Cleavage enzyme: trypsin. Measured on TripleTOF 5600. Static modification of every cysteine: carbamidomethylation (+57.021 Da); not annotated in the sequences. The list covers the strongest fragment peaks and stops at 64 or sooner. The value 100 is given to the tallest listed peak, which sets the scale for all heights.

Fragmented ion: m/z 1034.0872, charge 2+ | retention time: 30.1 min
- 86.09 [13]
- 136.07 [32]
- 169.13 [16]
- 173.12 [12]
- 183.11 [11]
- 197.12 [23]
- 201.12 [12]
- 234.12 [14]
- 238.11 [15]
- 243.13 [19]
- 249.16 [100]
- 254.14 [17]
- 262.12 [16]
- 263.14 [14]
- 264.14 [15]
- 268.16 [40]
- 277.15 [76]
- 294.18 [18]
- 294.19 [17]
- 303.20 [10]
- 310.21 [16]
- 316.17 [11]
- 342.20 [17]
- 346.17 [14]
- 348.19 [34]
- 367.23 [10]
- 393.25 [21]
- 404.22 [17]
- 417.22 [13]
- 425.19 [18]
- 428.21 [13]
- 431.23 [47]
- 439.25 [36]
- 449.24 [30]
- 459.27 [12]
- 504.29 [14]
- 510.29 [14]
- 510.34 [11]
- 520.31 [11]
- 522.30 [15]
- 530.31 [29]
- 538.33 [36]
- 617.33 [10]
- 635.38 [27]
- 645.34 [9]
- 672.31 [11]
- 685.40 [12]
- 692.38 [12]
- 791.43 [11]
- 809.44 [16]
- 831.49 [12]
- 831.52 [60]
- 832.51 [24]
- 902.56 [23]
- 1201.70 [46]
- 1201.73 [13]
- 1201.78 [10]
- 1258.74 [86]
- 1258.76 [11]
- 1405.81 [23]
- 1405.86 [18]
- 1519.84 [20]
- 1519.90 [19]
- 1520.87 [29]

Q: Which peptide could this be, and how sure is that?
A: {"YLATVNFGPTTAPVLEVFK": "99%"}

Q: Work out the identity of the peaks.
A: a2 249.16; b2 277.15; y2 294.18; int. PVL 310.21; int. VLE 342.20; b3 348.19; y3 393.25; b4-H2O 431.23; int. PVLE 439.25; b4 449.24; y4-H2O 504.29; y4 522.30; b5-H2O 530.31; y5 635.38; y7 831.49; y11 1201.70; y14 1519.84

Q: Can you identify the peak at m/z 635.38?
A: The ion observed at m/z 635.38 is y5. It represents the last 5 residues (LEVFK), charge 1+.